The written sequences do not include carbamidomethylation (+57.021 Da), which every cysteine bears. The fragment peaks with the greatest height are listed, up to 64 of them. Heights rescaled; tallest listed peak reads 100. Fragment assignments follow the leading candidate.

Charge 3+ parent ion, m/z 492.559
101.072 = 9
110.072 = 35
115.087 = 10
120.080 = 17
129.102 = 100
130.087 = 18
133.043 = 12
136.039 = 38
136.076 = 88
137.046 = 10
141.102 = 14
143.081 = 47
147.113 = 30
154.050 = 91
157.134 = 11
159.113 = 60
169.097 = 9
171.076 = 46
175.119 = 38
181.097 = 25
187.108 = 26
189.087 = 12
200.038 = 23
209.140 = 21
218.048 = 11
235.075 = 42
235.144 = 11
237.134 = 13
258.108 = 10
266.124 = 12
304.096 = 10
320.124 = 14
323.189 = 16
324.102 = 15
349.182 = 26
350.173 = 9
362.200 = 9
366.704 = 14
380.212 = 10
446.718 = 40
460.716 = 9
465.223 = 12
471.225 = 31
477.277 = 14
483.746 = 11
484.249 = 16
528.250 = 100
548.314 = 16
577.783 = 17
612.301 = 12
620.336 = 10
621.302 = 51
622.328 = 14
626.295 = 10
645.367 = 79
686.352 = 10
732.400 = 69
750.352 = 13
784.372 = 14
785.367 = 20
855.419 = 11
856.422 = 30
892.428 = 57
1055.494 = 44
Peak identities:
* 175.119 = y1
* 349.182 = y3
* 477.277 = y4
* 548.314 = y5
* 645.367 = y6
* 323.189 = y6++
* 732.400 = y7
* 366.704 = y7++
* 892.428 = y8
* 446.718 = y8++
* 1055.494 = y9
* 528.250 = y9++
* 577.783 = y10++
* 621.302 = y11++
* 235.075 = b2
* 171.076 = b2-CH4SO
* 258.108 = b3-CH4SO
* 304.096 = b3-H2O
* 471.225 = precursor-CH4SO+++
* 141.102 = internal PA-CO
* 159.113 = internal SV-CO
* 169.097 = internal PA
* 187.108 = internal SV
* 324.102 = internal YC
* 350.173 = internal SVY
* 133.043 = imm. C(cam)
* 136.076 = imm. Y
Sequences that fit: {"SM[Oxidation]SVYCSPAKSSR": "99%"}
Modifications: oxidation on M2 | Intensity explained: 55% | Bond coverage: 10 of 12 | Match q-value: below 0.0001 | Source protein: Sarcoplasmic/endoplasmic reticulum calcium ATPase 1 (Atp2a1, Q8R429) | Observed mass: 1474.655 Da | Residues whose order the peaks leave open: S1-M2

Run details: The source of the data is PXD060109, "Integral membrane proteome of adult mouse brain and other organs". Sample source (organism): Mus musculus. Sample conditions: genotype: wild type; material: skeletal muscle; extract: integral membrane fraction (carbonate-extracted); time: adult. The sample was digested using trypsin.